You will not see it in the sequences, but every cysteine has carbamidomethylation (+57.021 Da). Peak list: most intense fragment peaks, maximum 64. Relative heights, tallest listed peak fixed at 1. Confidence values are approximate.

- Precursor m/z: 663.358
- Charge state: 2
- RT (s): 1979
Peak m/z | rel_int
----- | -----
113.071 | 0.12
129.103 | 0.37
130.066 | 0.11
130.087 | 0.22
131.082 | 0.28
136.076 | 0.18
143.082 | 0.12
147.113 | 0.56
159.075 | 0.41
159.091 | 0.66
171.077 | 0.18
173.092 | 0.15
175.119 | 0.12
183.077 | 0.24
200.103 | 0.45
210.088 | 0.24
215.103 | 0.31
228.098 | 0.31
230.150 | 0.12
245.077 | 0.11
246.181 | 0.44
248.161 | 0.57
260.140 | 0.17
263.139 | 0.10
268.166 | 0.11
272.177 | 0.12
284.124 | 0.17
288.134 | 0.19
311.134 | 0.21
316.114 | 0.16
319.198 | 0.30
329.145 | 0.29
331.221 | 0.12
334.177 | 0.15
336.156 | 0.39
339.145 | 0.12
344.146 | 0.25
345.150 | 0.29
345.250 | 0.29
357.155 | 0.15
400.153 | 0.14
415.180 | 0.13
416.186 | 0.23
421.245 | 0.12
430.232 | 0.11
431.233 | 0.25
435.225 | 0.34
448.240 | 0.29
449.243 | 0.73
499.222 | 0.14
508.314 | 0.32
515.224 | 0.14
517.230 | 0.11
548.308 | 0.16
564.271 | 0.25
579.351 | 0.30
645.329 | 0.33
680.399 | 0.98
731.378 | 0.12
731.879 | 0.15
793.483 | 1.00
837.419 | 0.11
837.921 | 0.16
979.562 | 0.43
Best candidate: ASSTWLTAYVVK (0.99)
Share of listed intensity explained: 56%; Cleavages seen: 9 of 11; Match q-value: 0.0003; Residues whose order the peaks leave open: A1-S2, S3-T4
Peak annotations:
147.11: y1
246.18: y2
345.25: y3
508.31: y4
579.35: y5
680.40: y6
793.48: y7
979.56: y8
159.08: b2
129.10: y1-H2O
130.09: y1-NH3
228.10: b3-H2O
329.15: b4-H2O
515.22: b5-H2O
131.08: a2
173.09: int TA
260.14: int TW-CO
263.14: int YV
288.13: int TW
334.18: int AYV
336.16: int TAY
435.23: int TAYV
449.24: int LTAY
136.08: Imm-Y
159.09: Imm-W

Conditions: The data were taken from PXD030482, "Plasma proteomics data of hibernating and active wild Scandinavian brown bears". Sample organism: Ursus arctos arctos. The sample: material: blood plasma (EDTA); extract: 50K MWCO filter permeate. Peptides were produced with trypsin as the protease. Note that the data were acquired on Q Exactive HF with HCD fragmentation.